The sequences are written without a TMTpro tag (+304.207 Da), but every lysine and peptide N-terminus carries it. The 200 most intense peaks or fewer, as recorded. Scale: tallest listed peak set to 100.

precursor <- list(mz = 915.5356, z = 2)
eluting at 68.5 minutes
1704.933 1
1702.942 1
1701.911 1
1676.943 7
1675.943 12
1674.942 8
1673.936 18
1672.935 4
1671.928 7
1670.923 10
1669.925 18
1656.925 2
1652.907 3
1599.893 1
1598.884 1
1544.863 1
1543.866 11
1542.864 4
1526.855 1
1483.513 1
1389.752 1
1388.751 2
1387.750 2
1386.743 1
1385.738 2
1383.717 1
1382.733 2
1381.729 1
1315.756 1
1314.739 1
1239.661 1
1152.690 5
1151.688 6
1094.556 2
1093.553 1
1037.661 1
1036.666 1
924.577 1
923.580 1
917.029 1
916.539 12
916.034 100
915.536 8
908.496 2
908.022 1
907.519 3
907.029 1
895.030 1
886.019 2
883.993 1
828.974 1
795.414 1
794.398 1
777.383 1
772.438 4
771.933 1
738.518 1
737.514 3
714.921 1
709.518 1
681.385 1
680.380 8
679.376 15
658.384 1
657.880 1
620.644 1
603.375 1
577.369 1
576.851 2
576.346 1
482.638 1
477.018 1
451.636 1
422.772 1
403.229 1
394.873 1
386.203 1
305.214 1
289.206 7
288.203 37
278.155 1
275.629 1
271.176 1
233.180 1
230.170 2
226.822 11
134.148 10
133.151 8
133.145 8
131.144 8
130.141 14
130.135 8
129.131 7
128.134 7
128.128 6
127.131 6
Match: KGELDYLDLR (0.50); or KGELDYIDLR (0.50)
Mass alone cannot separate the I and L versions.
Assigned peaks (best match): 127.131 -> reporter, 128.128 -> reporter, 128.134 -> reporter, 129.131 -> reporter, 130.135 -> reporter, 130.141 -> reporter, 131.144 -> reporter, 133.145 -> reporter, 133.151 -> reporter, 134.148 -> reporter, 271.176 -> y2-NH3, 288.203 -> y2, 289.206 -> y2 isotope, 305.214 -> whole tag, 386.203 -> y3-NH3, 403.229 -> y3, 576.346 -> b5 2+, 657.880 -> b6 2+, 658.384 -> b6 2+ isotope, 679.376 -> y5, 680.380 -> y5 isotope, 681.385 -> y5 2nd isotope, 709.518 -> a1, 737.514 -> b1, 738.518 -> b1 isotope, 771.933 -> b8 2+, 777.383 -> y6-NH3, 794.398 -> y6, 915.536 -> prec 2+, 923.580 -> b3, 924.577 -> b3 isotope, 1036.666 -> b4, 1037.661 -> b4 isotope, 1093.553 -> y9, 1151.688 -> b5, 1152.690 -> b5 isotope, 1542.864 -> b8

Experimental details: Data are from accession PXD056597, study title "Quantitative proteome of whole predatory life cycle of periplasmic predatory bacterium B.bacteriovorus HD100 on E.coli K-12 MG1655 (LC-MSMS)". Sampled organism(s): Bdellovibrio bacteriovorus HD100. Recorded for this sample: strain: HD100 and K-12 MG1655; material: cell pellet; genotype: wild type; medium: Ca/HEPES buffer. The digestion used trypsin. The instrument in this experiment was Orbitrap Fusion Lumos.